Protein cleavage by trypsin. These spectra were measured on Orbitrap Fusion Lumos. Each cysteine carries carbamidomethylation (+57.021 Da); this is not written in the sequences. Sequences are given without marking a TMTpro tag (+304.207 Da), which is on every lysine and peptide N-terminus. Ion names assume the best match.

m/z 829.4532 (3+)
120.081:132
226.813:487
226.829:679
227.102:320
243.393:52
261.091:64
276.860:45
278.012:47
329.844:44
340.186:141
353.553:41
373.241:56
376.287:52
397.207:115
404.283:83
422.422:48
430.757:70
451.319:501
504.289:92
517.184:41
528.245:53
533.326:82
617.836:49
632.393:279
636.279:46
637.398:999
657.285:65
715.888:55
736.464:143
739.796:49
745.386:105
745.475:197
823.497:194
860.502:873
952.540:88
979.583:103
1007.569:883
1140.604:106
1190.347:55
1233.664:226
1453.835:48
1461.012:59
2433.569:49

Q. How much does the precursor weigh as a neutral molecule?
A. Subtract 1.00728 from the m/z and multiply the result by 3: 2485.338 Da.

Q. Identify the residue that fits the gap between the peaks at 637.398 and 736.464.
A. For a gap of 99.066, the match is valine (V), with residue mass 99.068.

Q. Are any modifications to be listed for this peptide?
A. The answer is no.

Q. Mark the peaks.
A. 451.319 [y1] | 637.398 [y2] | 736.464 [y3] | 823.497 [y4] | 952.540 [y5] | 1140.604 [y7] | 404.283 [b1] | 533.326 [b2] | 632.393 [b3] | 745.475 [b4] | 860.502 [b5] | 1007.569 [b6] | 1233.664 [b8] | 376.287 [a1] | 227.102 [int(PE)] | 261.091 [int(ME)] | 340.186 [int(PEL)] | 397.207 [int(PELG)] | 528.245 [int(PELGM)] | 657.285 [int(PELGME)] | 120.081 [imm(F)]

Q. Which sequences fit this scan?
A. VEVLDFPELGMESVWK (very high, 99%)

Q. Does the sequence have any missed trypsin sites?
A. No site was missed.

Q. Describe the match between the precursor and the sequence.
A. Theoretical m/z = 829.4547, thus error = -1.9 ppm.